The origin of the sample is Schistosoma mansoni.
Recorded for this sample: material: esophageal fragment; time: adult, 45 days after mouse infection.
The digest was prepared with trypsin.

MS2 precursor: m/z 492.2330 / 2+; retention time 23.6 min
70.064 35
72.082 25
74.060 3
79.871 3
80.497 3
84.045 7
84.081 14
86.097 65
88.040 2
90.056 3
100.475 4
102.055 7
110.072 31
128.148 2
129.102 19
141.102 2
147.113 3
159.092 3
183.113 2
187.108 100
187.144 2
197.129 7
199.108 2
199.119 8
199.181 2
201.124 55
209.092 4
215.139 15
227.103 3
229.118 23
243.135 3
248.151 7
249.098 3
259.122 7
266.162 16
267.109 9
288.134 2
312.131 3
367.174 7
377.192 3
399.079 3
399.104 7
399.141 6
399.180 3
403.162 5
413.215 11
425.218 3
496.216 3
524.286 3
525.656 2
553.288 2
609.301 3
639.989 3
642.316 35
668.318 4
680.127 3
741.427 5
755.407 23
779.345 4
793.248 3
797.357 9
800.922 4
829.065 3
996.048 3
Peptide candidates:
#1 HKTWDEPA (0.98)
Mods: none
Explained intensity: 38%
Bonds covered: 5 of 7
Observed mass: 982.451 Da
Order taken from the database: H1-K2, T3-W4
Interpreted peaks: 70.06 (P immonium), 74.06 (T immonium), 84.05 (E-H2O immonium), 84.08 (K-NH3 immonium), 88.04 (D immonium), 90.06 (y1), 102.06 (E immonium), 110.07 (H immonium), 159.09 (W immonium), 187.11 (y2), 248.15 (b2-H2O), 266.16 (b2), 399.18 (b6^2), 403.16 (int TWD), 553.29 (b4), 668.32 (b5), 779.35 (b6-H2O), 797.36 (b6)